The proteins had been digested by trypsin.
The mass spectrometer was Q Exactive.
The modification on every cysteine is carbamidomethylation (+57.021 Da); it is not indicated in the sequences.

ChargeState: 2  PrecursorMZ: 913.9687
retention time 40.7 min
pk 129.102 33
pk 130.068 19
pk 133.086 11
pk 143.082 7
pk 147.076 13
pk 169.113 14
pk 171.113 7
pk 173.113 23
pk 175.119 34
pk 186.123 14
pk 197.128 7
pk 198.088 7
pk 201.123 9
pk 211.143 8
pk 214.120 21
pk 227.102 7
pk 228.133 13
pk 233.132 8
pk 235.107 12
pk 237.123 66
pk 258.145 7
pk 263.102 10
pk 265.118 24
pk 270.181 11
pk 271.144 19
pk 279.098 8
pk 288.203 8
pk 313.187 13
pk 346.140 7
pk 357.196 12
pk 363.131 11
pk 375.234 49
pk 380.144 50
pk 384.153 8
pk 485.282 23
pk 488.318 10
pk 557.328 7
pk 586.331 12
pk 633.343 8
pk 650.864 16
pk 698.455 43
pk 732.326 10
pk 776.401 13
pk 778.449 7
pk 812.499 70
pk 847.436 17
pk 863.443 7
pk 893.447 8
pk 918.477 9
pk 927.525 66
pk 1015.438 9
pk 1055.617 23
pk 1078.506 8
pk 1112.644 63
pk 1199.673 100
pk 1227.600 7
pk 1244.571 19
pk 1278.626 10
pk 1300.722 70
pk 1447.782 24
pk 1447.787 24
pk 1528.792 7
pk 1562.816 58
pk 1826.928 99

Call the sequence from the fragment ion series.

The precursor ion at m/z 913.9687 carries charge 2+, so its neutral mass is 1825.923 Da.

y series from the C-terminal end, starting value H2O + H+ (19.018):
y1 175.119: +156.101 = R
y2 288.203: +113.084 = L/I
y3 375.234: +87.031 = S
y4 488.318: +113.084 = L/I
y6 698.455: +210.137 = possibly L/I + P
y7 812.499: +114.044 = N
y8 927.525: +115.026 = D
y9 1055.617: +128.092 = K
y10 1112.644: +57.027 = G
y11 1199.673: +87.029 = S
y12 1300.722: +101.049 = T
y13 1447.787: +147.065 = F
y14 1562.816: +115.029 = D
From the last y ion to the whole peptide (MH+): 264.11 = possibly T + Y

b-ion series, N-terminus onward, starting at 1.007 (a proton):
b2 265.118: +264.111 = possibly T + Y
b3 380.144: +115.026 = D
b 1015.438: +635.294 = a gap of unknown composition

From these steps alone: {264.111}DFTSGKDN{210.137}LSLR. Read L as L or I.

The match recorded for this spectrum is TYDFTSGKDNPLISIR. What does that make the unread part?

TY accounts for the 264.111 gap (calc. 264.111).
PL accounts for the 210.137 gap (calc. 210.137).
Whole peptide: calculated 1825.921 Da, measured 1825.923.

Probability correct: 0.99
Peak assignments:
175.119 → y1
288.203 → y2
375.234 → y3
488.318 → y4
698.455 → y6
812.499 → y7
927.525 → y8
1055.617 → y9
1112.644 → y10
1199.673 → y11
1300.722 → y12
650.864 → y12^2
1447.787 → y13
1562.816 → y14
863.443 → y15^2
265.118 → b2
380.144 → b3
1015.438 → b9
237.123 → a2
1826.928 → p
186.123 → internal GK
201.123 → internal IS
211.143 → internal PL
235.107 → internal DF-CO
263.102 → internal DF
279.098 → internal YD